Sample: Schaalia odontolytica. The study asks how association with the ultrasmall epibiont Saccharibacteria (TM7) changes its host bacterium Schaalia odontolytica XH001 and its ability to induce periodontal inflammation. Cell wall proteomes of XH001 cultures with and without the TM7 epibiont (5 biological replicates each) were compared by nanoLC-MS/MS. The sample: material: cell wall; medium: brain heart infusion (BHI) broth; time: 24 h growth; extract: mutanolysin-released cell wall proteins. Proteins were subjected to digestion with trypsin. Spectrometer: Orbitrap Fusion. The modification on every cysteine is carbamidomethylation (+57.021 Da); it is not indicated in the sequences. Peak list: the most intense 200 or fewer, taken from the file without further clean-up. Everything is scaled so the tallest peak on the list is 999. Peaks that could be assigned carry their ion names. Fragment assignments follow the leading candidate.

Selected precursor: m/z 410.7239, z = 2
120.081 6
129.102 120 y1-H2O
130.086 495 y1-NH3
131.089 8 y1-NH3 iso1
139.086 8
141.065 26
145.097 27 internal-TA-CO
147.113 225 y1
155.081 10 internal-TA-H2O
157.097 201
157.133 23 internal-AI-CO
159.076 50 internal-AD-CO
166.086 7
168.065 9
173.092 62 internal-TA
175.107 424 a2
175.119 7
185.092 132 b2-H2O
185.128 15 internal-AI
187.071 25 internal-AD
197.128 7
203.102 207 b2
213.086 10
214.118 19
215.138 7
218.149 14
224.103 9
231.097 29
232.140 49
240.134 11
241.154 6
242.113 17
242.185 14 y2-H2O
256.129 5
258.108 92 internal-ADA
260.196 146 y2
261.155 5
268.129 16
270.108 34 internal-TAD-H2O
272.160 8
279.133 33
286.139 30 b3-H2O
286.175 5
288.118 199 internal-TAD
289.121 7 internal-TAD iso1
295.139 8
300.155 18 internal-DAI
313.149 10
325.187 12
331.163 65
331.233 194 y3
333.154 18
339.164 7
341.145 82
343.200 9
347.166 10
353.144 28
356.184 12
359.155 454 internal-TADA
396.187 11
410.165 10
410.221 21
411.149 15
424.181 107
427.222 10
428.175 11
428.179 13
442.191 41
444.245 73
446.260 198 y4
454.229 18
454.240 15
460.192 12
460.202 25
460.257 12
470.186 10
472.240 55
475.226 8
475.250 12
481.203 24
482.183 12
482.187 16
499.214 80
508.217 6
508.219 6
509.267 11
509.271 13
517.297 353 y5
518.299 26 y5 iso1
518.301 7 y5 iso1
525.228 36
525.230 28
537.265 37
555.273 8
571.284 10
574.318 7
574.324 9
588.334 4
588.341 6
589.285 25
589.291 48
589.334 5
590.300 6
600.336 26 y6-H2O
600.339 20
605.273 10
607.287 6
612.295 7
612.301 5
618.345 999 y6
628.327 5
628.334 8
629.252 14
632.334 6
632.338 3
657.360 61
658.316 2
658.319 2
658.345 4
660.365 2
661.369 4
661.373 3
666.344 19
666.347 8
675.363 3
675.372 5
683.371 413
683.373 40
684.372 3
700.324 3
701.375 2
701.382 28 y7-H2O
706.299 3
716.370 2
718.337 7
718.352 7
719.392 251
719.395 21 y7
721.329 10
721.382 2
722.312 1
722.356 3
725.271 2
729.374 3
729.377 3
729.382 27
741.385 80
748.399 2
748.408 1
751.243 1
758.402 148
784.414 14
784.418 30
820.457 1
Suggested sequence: TTTADAIK
Probability: 0.99
Cleavages seen: 7 of 7
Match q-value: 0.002
Measured neutral mass: 819.433 Da